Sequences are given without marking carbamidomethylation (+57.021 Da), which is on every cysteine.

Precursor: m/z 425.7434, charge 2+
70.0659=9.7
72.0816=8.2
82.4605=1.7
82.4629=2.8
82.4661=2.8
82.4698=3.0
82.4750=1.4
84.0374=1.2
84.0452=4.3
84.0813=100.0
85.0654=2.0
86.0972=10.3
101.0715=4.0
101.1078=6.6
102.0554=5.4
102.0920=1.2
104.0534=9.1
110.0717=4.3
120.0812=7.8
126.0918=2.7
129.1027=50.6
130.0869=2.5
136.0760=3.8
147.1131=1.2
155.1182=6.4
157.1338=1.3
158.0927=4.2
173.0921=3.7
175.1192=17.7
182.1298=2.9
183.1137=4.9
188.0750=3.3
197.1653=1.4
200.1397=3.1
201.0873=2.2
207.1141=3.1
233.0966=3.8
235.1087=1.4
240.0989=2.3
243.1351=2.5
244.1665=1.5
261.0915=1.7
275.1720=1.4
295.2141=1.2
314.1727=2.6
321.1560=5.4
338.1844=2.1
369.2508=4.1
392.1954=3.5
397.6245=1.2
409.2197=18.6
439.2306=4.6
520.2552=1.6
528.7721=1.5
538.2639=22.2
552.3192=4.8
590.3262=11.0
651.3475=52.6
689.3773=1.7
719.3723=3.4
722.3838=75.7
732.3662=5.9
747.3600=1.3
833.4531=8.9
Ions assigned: 175.1192 is y(1) +R | 338.1844 is y(2) +Y | 409.2197 is y(3) +A | 538.2639 is y(4) +E | 651.3475 is y(5) +L | 722.3838 is y(6) +A | 200.1397 is b(2) +KA | 158.0927 is y(1)-NH3 | 321.1560 is y(2)-NH3 | 392.1954 is y(3)-NH3 | 520.2552 is y(4)-H2O | 182.1298 is b(2)-H2O | 183.1137 is b(2)-NH3 | 295.2141 is b(3)-H2O | 101.1078 is a(1) | 173.0921 is EA-CO internal | 201.0873 is EA internal | 207.1141 is AY-CO internal | 235.1087 is AY internal | 243.1351 is LE internal | 314.1727 is ALE internal | 84.0452 is immonium E-H2O | 84.0813 is immonium K-NH3 | 86.0972 is immonium L/I | 102.0554 is immonium E | 136.0760 is immonium Y
Possible peptides:
  KALEAYR 99%
Modifications: none; Monoisotopic mass: 849.4709 Da; From protein: Valine--tRNA ligase (valS, A0A0B7H1N8); Residues: 636-642; Neutral mass: 849.472 Da

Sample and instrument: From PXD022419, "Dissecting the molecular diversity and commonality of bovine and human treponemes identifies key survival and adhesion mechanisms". Sample details: organism: Treponema phagedenis; material: cell pellet. Proteins were digested with trypsin. Spectrometer: Q Exactive.